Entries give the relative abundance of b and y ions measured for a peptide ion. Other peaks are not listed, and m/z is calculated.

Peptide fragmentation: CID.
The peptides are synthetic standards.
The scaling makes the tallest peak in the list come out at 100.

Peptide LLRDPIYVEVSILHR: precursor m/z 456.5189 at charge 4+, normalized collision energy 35
871.50   1 b7
853.49   2 y7
724.45   2 y6
708.44   10 b6
663.38   11 y11^2
643.36   1 b11^2
625.38   3 y5
595.36   8 b5
570.66   4 y14^3
558.31   100 y9^2
550.31   3 b9^2
538.35   1 y4
532.97   5 y13^3
498.30   4 b4
485.79   3 b8^2
476.78   15 y8^2
442.59   7 y11^3
436.26   9 b7^2
427.25   13 y7^2
425.26   4 y3
372.55   22 y9^3
362.73   4 y6^2
354.72   25 b6^2
318.19   3 y8^3
313.19   2 y5^2
312.18   2 y2
298.18   3 b5^2
249.66   8 b4^2
227.18   1 b2

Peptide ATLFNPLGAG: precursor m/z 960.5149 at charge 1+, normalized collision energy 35
885.48   100 b9
814.45   22 b8
788.43   6 y8
757.42   16 b7
675.35   6 y7
644.34   2 b6
547.29   5 b5
528.28   11 y6
414.23   33 y5

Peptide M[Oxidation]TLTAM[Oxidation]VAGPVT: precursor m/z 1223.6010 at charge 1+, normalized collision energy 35
1104.54   100 b11
1076.57   8 y11
1005.47   8 b10
975.52   5 y10
908.42   35 b9
862.43   10 y9
851.40   35 b8
780.36   28 b7
761.39   8 y8
690.35   13 y7
681.29   8 b6
543.31   5 y6
534.26   2 b5
463.22   1 b4
444.25   2 y5

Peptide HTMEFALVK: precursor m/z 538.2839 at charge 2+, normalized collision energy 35
938.50   67 y8
929.45   33 b8
837.45   100 y7
830.39   29 b7
717.30   17 b6
706.41   12 y6
646.27   4 b5
577.37   18 y5
499.20   13 b4
469.75   4 y8^2
465.23   6 b8^2
430.30   11 y4
419.23   1 y7^2
415.70   6 b7^2
370.15   2 b3
359.27   8 y3
246.18   13 y2
239.11   47 b2
215.65   2 y4^2

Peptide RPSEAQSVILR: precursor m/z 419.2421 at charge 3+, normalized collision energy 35
756.36   4 b7
669.33   7 b6
587.39   33 y5
541.27   22 b5
501.78   9 y9^2
500.36   28 y4
484.76   15 b9^2
470.24   13 b4
428.22   57 b8^2
401.29   100 y3
378.69   28 b7^2
358.23   7 y6^2
341.19   9 b3
335.17   46 b6^2
294.20   11 y5^2
288.20   17 y2
271.14   7 b5^2
254.16   7 b2
250.68   7 y4^2
201.15   4 y3^2
175.12   4 y1